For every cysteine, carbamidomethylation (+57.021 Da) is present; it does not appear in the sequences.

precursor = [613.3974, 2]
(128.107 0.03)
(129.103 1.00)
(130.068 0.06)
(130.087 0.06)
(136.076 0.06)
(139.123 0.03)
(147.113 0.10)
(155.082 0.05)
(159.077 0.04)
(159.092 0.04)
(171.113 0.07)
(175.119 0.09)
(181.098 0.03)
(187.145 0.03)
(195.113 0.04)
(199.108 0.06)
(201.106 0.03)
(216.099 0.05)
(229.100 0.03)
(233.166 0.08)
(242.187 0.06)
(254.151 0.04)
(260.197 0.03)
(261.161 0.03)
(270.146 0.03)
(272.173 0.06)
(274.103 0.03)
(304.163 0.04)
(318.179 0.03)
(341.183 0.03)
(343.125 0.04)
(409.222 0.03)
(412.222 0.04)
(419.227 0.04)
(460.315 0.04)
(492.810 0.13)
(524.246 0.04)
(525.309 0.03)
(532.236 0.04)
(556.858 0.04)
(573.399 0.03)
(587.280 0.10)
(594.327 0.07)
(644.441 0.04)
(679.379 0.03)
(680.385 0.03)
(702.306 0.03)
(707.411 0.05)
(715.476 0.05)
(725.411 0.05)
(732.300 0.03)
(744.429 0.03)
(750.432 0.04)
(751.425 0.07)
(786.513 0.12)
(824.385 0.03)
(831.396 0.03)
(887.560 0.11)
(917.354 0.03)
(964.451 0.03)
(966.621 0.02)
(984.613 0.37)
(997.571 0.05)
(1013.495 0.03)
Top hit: IKPTAAALSLIK (99%)
Modified residues: none
Calculated mass: 1224.7806 Da
Precursor mass error: -0.3 ppm
Explained intensity: 54%
Cleavages seen: 10 of 11
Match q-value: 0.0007
Neutral mass: 1224.780 Da
Stretches of unproven order: S9-L10
Peaks accounted for:
mz,ion
129.103,y1-H2O
130.087,y1-NH3
147.113,y1
242.187,b2
260.197,y2
270.146,PTA internal
341.183,PTAA internal
412.222,PTAAA internal
460.315,y4
492.810,y10^2
525.309,PTAAAL internal
556.858,y11^2
573.399,y5
644.441,y6
715.476,y7
786.513,y8
887.560,y9
984.613,y10
Probably mixed in: TGDSIAFLTNGK, charge 2, m/z 612.32; its peaks: b2 159.077, b3 274.103, y3 318.179, y4 419.227, y6 679.379

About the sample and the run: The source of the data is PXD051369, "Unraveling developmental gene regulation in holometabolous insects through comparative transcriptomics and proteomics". The analysed material came from Bombyx mori. Recorded for this sample: material: whole animal; time: pupa, day 3 post-pupation; stage: pupa. The digest was prepared with trypsin. Fragment spectra were generated by HCD and measured on Orbitrap Exploris 480.